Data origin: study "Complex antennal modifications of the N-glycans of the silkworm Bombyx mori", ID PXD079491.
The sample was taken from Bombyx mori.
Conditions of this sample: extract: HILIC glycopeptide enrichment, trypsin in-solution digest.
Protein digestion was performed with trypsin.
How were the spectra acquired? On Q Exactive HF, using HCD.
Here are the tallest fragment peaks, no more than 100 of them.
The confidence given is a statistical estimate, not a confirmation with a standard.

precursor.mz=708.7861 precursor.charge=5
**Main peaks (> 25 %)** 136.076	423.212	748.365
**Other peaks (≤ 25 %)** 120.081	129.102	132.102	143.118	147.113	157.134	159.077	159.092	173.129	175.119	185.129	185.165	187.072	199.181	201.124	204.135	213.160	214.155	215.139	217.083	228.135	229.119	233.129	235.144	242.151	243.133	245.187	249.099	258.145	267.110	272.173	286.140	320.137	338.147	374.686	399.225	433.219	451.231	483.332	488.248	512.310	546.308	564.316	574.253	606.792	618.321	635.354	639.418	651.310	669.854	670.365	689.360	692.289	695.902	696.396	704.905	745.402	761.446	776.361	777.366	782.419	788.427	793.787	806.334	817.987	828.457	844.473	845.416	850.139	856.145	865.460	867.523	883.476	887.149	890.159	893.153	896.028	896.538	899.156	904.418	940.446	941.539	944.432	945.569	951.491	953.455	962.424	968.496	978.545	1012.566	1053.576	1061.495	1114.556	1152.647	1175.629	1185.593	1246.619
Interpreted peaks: 120.08 -> Imm-F; 136.08 -> Imm-Y; 157.13 -> internal AL-CO; 175.12 -> y1; 185.13 -> internal AL; 185.17 -> internal IV-CO; 213.16 -> internal IV; 214.16 -> internal QL-CO; 215.14 -> internal TL; 217.08 -> internal SE; 242.15 -> internal QL; 249.10 -> b2-H2O; 267.11 -> b2; 272.17 -> y2; 320.14 -> b3-H2O; 338.15 -> b3; 374.69 -> y6++; 423.21 -> y7++; 433.22 -> b4-H2O; 451.23 -> b4; 483.33 -> internal KQLI; 488.25 -> y4; 546.31 -> b5-H2O; 564.32 -> b5; 574.25 -> internal PPYSE; 635.35 -> b6; 651.31 -> y5; 695.90 -> b13-H2O++; 696.40 -> b13-NH3++; 704.91 -> b13++; 748.37 -> y6; 761.45 -> b14++; 782.42 -> b7; 817.99 -> b15++; 845.42 -> y7; 856.15 -> b24+++; 865.46 -> b8-H2O; 867.52 -> b16++; 883.48 -> b8; 896.03 -> b17++; 899.16 -> b25+++; 945.57 -> b18++; 953.46 -> y17++; 978.55 -> b9-H2O; 1053.58 -> b10; 1152.65 -> b11
Best candidate: EHALLAFTLGVKQLIVGVNKMDSTEPPYSEPR - secure
Modifications: none; Monoisotopic mass: 3538.8494 Da; Mass error: +12.6 ppm; Stretches of unproven order: E1-H2, L9-G10, K12-Q13, N19-T24, S29-E30